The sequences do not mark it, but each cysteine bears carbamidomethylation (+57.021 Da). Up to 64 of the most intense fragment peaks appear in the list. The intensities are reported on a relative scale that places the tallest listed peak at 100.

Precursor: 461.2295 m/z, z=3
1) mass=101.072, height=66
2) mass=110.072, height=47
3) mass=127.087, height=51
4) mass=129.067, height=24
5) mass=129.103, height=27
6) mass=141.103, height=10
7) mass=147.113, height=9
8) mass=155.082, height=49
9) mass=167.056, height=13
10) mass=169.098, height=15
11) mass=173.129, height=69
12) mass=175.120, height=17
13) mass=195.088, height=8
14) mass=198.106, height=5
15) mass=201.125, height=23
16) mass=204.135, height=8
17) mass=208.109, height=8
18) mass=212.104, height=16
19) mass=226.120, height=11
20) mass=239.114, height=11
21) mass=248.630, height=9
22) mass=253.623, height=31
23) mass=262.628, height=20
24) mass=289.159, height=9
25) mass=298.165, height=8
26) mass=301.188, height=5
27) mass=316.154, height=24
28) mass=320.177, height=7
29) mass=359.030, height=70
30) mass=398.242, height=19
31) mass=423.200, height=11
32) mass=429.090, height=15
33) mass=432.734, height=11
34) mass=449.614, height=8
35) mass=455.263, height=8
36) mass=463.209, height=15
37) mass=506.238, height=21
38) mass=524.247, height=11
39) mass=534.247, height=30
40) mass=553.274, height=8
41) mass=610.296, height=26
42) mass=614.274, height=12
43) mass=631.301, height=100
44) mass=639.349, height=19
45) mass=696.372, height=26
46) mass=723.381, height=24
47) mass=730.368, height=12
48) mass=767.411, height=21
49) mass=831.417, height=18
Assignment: GAPSTHTVPACQR
Confidence in the match: very high
Elemental formula: C56H92N20O19S | Backbone bonds with an ion: 8 of 12 | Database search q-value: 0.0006 | Protein: Complement component C7 (C7, A0A9L0TLN0) | Location: 905-917 | Protein's organism: Equus caballus | Residues whose order the peaks leave open: G1-A2, S4-H6, C11-Q12
Assigned peaks:
mz,ion
101.072,a2
110.072,imm. H
129.067,b2
175.120,y1
208.109,b3-H2O
226.120,b3
316.154,y5++
423.200,int(PSTH)
463.209,y3
524.247,int(PSTHT)
534.247,y4
614.274,y5-NH3
631.301,y5
730.368,y6
831.417,y7

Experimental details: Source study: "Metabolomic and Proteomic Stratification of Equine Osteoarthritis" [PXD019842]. The biological source of the sample is Equus caballus. Digest: trypsin. Instrument for these spectra: Q Exactive.